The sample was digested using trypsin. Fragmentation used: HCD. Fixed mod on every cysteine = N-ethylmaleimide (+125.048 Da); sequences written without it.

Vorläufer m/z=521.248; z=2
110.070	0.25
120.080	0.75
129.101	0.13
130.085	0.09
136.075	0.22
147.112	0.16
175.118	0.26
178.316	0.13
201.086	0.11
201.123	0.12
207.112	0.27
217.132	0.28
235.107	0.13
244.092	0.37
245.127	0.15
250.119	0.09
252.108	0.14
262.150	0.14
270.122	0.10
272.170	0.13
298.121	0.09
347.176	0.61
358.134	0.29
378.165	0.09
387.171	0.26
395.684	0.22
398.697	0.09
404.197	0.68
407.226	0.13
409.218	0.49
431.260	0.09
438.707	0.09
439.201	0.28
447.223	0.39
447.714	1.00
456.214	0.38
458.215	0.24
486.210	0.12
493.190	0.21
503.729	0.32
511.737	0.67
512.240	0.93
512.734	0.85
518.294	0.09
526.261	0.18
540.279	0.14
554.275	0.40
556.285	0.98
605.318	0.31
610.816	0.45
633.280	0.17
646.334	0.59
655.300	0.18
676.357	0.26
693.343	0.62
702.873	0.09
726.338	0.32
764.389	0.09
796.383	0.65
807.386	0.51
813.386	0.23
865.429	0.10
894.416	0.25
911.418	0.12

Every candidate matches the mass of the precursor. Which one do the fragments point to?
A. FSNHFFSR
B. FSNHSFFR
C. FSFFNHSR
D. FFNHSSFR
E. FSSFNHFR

A, FSNHFFSR.

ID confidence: firm
Interpreted peaks: 110.070 immonium H, 120.080 immonium F, 175.118 y1, 207.112 a2, 235.107 b2, 252.108 internal-NH, 262.150 y2, 347.176 y5^2, 395.684 y6-17^2, 404.197 y6^2, 409.218 y3, 438.707 y7-18^2, 439.201 y7-17^2, 447.714 y7^2, 458.215 a4, 486.210 b4, 512.240 precursor-18^2, 512.734 precursor-17^2, 556.285 y4, 633.280 b5, 693.343 y5, 807.386 y6, 894.416 y7